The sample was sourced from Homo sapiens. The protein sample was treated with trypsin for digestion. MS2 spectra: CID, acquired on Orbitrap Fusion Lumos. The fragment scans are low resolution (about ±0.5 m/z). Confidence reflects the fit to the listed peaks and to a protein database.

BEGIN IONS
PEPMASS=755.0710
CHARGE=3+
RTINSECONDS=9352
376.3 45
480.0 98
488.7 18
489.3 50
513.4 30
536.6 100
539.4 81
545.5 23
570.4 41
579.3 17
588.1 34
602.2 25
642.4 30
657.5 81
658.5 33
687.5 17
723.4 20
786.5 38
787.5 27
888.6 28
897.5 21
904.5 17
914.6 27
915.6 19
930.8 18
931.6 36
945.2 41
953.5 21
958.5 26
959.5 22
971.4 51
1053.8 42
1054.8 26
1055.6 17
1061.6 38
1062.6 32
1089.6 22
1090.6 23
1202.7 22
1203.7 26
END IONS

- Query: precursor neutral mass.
  Mass (neutral) 2262.191 Da, computed as (m/z − 1.00728) × 3.

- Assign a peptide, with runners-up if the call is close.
  [TMT6plex]-C[Carbamidomethyl]VPASMTLLFQESGHK[TMT6plex]
Assignment confidence: 99%

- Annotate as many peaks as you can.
  536.6 y12³⁺ or b8-H2O²⁺, 657.5 y4, 489.3 b2, 376.3 y1, 570.4 y3, 786.5 y5, 1061.6 y7, 588.1 y8²⁺, 658.5 y4 M+1, 513.4 y2, 914.6 y6, 958.5 b7-H2O, 602.2 b9²⁺, 545.5 b8²⁺, 1089.6 b8, 1202.7 b9, 897.5 y6-NH3, 915.6 y6 M+1

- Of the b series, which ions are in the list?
  b2, b8 and b9.

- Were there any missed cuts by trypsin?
  Zero missed sites.

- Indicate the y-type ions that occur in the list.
  y1, y2, y3, y4, y5, y6, y7 and y8.

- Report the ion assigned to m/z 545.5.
  m/z 545.5, ion b8²⁺, the first 8 residues (CVPASMTL), charge 2+.